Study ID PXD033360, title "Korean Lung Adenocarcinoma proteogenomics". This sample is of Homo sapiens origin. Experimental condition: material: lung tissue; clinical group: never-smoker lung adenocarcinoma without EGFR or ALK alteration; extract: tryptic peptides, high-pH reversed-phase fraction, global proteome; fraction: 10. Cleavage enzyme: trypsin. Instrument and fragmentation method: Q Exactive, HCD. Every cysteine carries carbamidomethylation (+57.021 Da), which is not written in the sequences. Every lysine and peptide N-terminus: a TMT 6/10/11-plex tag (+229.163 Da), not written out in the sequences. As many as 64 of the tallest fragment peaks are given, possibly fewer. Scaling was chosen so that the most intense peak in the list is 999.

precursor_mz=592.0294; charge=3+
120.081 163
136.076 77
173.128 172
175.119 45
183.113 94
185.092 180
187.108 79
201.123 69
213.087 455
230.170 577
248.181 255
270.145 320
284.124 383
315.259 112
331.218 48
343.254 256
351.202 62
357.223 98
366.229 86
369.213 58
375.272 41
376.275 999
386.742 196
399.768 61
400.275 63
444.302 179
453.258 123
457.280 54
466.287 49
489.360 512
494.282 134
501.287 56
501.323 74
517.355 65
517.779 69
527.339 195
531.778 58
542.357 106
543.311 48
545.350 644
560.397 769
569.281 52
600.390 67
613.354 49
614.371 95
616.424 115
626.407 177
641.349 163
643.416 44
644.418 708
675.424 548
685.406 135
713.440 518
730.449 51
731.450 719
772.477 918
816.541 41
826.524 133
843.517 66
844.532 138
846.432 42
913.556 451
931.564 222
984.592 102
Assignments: int TV-CO = 173.128 | int TV-H2O = 183.113 | int PD-CO = 185.092 | int VS = 187.108 | int TV = 201.123 | int PD = 213.087 | cleaved tag = 230.170 | int APD = 284.124 | a1 = 315.259 | b1 = 343.254 | int LSAP = 369.213 | y1 = 376.275 | y5++ = 386.742 | b2 = 444.302 | y2 = 489.360 | a3 = 517.355 | b3-H2O = 527.339 | b3 = 545.350 | y3 = 560.397 | a4 = 616.424 | b4-H2O = 626.407 | b4 = 644.418 | y4 = 675.424 | b5-H2O = 713.440 | b5 = 731.450 | y5 = 772.477 | a6 = 816.541 | b6-H2O = 826.524 | y6 = 843.517 | b6 = 844.532 | b7-H2O = 913.556 | b7 = 931.564 | b8-H2O = 984.592
Leading candidate: ITTVSLSAPDALK
Probability: 0.99
Molecular formula: C74[13C]8H142N16[15N]2O24
Explained intensity: 80%
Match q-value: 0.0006
Protein's organism: Homo sapiens
Observed mass: 1773.066 Da
Residues whose order the peaks leave open: none